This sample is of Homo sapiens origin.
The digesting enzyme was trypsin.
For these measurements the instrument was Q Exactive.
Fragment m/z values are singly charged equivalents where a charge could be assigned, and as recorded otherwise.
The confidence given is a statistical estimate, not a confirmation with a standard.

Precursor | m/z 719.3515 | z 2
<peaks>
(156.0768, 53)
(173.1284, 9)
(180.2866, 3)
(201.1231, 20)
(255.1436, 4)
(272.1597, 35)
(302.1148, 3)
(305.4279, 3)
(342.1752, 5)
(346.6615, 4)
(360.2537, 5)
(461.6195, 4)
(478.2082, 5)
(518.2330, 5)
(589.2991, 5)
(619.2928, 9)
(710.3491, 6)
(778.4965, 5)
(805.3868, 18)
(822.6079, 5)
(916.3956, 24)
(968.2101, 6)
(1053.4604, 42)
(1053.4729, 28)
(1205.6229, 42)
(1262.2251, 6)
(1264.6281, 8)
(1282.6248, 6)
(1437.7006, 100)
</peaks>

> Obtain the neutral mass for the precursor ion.
1436.688 Da, i.e. (m/z − 1.00728) × 2.

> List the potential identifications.
TVAIHSDVDASSVH
Reliability: high, 99%

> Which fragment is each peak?
156.0768: y_1, 255.1436: y_2, 342.1752: y_3, 916.3956: y_9, 1053.4604: y_10, 619.2928: y_12^2, 201.1231: b_2, 272.1597: b_3, 1282.6248: b_13, 518.2330: y_10-H2O^2, 1264.6281: b_13-H2O, 173.1284: a_2, 710.3491: prec-H2O^2, 1437.7006: prec

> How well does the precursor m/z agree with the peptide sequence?
The theoretical m/z is 719.3521, which gives an error of -0.8 ppm.